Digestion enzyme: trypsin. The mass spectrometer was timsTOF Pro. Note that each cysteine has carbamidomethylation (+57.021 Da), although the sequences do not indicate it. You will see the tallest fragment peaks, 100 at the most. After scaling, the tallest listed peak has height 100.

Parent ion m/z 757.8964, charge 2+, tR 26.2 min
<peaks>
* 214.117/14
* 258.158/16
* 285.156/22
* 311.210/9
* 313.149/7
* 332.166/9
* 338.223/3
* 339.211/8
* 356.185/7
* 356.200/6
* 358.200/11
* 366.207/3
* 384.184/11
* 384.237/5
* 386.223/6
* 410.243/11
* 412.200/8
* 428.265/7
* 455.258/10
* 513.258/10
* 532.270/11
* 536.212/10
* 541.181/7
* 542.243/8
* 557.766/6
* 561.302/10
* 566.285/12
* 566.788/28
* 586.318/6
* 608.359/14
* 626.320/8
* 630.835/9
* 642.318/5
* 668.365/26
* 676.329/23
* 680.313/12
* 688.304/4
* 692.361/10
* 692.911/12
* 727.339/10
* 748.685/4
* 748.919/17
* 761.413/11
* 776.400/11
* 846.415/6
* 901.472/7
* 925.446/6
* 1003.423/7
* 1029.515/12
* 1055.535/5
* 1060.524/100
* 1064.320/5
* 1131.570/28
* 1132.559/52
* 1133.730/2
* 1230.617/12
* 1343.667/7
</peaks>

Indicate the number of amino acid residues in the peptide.
The peptide has 15 residues.

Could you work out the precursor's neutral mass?
It is 1513.778 Da, since (m/z − 1.00728) × 2 gives that value.

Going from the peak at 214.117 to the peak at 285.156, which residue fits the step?
Subtraction gives 71.039, which matches the residue mass of alanine (A) (71.037).

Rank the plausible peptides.
VNAVAPSTVDTEGVR 99%

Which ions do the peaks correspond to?
214.12 b2 | 285.16 b3 | 366.21 b4-H2O | 455.26 b5 | 557.77 y11-NH3²⁺ | 561.30 y5 | 566.29 y11²⁺ | 676.33 y6 | 1055.54 b11 | 1060.52 y10 | 1131.57 y11 | 1230.62 y12

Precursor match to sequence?
Expected m/z 757.8941; deviation +3.0 ppm.

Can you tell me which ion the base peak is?
The peak at m/z 1060.524 is the ion y10, which here means the last 10 residues (PSTVDTEGVR), charge 1+.

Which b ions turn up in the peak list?
b2, b3, b5 and b11.